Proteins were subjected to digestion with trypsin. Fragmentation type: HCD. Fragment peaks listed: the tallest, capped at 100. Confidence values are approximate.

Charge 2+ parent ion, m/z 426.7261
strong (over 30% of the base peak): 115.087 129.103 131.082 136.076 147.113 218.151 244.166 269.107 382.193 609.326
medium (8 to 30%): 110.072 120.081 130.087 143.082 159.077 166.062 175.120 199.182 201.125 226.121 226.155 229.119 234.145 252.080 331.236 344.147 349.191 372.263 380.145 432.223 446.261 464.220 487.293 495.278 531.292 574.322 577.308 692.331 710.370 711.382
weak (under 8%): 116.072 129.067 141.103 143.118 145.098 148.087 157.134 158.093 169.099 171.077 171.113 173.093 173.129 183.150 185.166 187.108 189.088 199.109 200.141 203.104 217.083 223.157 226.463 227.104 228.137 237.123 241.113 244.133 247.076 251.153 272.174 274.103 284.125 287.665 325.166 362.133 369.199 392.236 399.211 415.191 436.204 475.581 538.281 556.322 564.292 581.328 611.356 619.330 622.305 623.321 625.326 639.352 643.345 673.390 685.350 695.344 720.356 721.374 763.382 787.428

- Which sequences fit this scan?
  - AATYDLAK [firm, 99%]

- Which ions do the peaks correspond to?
  - 129.103: y(1)-H2O
- 136.076: Y immonium
- 147.113: y(1)
- 115.087: a(2)
- 218.151: y(2)
- 609.326: y(5)
- 143.082: b(2)
- 380.145: int TYD
- 130.087: y(1)-NH3
- 710.370: y(6)
- 446.261: y(4)
- 226.121: b(3)-H2O
- 201.125: y(2)-NH3
- 331.236: y(3)
- 200.141: y(2)-H2O
- 244.133: b(3)
- 362.133: int TYD-H2O
Probable second peptide in the scan: SADLDMAK, 2+, precursor 425.70. Ions: b(2) 159.077, b(3) 274.103, y(3) 349.191, y(4) 464.220, y(5) 577.308, y(6) 692.331